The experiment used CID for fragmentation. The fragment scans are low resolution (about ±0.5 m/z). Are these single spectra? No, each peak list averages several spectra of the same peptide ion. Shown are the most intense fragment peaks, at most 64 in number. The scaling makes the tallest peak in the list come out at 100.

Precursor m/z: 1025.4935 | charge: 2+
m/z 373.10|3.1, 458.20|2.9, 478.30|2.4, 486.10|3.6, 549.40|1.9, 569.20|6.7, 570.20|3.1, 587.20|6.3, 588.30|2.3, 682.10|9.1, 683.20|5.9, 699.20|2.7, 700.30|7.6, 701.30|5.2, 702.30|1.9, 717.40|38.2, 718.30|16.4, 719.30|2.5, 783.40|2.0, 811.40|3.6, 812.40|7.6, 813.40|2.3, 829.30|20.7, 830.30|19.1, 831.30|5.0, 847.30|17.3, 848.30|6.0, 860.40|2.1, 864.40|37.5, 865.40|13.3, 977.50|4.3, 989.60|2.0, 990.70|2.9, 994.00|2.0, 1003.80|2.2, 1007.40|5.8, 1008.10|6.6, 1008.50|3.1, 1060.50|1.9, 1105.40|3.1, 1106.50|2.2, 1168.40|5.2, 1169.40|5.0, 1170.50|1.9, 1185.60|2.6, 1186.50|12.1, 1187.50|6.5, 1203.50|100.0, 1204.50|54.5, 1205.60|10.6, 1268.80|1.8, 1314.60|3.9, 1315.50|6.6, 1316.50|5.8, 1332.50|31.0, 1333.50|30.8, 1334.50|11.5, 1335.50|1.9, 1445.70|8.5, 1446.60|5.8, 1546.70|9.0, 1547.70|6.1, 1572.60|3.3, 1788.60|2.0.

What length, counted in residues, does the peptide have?
It contains 18 residues.

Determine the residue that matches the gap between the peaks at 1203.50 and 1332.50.
Gap: 129.00 | Match: glutamate (E) | Residue mass: 129.04

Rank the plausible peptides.
EM[Oxidation]NLTLEPEIFPAATDSR [0.99]

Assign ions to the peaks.
ion	m/z
b3-H2O	373.10
y4	478.30
b4-H2O	486.10
b5-H2O	587.20
y7-H2O	699.20
y7	717.40
b6	718.30
b6 iso1	719.30
b7-H2O	829.30
b7	847.30
b7 iso1	848.30
y8	864.40
y8 iso1	865.40
y9	977.50
b10-H2O	1168.40
y11-H2O	1185.60
b10	1186.50
b10 iso1	1187.50
y11	1203.50
y11 iso1	1204.50
y12-H2O	1314.60
y12	1332.50
y13	1445.70
y13 iso1	1446.60
y14	1546.70
y14 iso1	1547.70
b14	1572.60

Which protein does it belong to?
Aminoacylase-1A (Acy1a, Q6AYS7), residues 333 to 350.